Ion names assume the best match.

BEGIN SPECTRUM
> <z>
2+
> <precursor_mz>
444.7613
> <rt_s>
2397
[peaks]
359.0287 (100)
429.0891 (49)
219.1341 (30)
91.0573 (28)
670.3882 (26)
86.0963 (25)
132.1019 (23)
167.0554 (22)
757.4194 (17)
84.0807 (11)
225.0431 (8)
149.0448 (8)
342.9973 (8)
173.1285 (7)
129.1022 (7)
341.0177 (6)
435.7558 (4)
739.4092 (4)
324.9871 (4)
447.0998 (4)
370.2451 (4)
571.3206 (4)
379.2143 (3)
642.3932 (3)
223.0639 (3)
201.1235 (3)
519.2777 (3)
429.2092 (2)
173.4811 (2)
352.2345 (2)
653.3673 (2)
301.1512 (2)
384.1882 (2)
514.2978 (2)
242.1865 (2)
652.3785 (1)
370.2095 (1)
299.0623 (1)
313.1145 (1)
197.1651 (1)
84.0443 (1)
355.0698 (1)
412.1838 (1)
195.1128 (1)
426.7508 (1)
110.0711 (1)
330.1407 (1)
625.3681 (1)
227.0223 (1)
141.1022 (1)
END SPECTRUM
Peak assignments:
immonium Q-NH3	84.0443
immonium K-NH3	84.0807
immonium L/I	86.0963
y1	132.1019
y2-H2O	201.1235
y2	219.1341
b2	242.1865
internal GSGV	301.1512
internal QGSG	330.1407
b3-H2O	352.2345
b8-H2O(2+)	370.2095
b3	370.2451
b8(2+)	379.2143
p-H2O(2+)	435.7558
b5	514.2978
y6	519.2777
b6	571.3206
a7	642.3932
b7-H2O	652.3785
b7-NH3	653.3673
b7	670.3882
b8-H2O	739.4092
b8	757.4194
Assignment: KLQGSGVSL [0.99]
PTMs: none
Calculated monoisotopic mass: 887.5076 Da
Error: +0.5 ppm
Intensity explained: 39%
Protein match: Neuroblast differentiation-associated protein AHNAK (AHNAK, Q09666)
Order not fixed by the main ion series: K1-L2, G4-S5

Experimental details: The sample originates from Homo sapiens. Conditions of this sample: run type: fraction series; strain: SK-N-MC expressing HLA-A*02:01; material: cells; health: Ewing sarcoma; treatment: interferon gamma; dose: 100 IU/mL; time: 24 h; extract: HLA class I peptides (bb7.2 immunoprecipitation); fraction: 5. Take into account that no protease digestion was applied to these peptides. Which instrument and fragmentation? Orbitrap Fusion and HCD.